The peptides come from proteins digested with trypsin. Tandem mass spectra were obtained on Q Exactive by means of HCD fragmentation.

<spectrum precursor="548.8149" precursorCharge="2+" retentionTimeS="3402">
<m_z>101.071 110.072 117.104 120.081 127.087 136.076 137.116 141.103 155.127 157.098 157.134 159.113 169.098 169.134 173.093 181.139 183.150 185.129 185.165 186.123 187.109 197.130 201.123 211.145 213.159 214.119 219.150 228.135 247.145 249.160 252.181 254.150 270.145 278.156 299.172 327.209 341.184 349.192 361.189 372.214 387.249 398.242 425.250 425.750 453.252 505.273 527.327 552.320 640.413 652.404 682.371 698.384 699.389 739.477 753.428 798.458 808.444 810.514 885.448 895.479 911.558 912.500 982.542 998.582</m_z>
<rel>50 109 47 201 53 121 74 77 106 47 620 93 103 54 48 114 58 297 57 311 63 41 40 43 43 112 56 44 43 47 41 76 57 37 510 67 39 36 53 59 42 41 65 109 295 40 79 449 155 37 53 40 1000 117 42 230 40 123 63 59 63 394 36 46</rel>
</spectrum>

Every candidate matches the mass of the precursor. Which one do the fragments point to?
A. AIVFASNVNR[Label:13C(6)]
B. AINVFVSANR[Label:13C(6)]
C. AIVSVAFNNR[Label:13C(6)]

B, AINVFVSANR[Label:13C(6)]. Totals of matched b and y ions: 3 for A, 9 for B and 3 for C.

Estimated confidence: 0.99
Assigned peaks: 699.39 [y6] | 157.13 [a2] | 299.17 [b3] | 552.32 [y5] | 912.50 [y8] | 186.12 [NV-CO internal] | 185.13 [b2] | 453.25 [y4] | 798.46 [y7] | 120.08 [Imm-F] | 181.14 [y1] | 214.12 [NV internal] | 169.10 [VS-H2O internal] | 159.11 [VS-CO internal] | 187.11 [VS internal] | 895.48 [y8-NH3] | 219.15 [VF-CO internal] | 361.19 [NVF internal] | 228.14 [IN internal] | 247.15 [VF internal] | 398.24 [b4] | 278.16 [y2-NH3] | 349.19 [y3-NH3]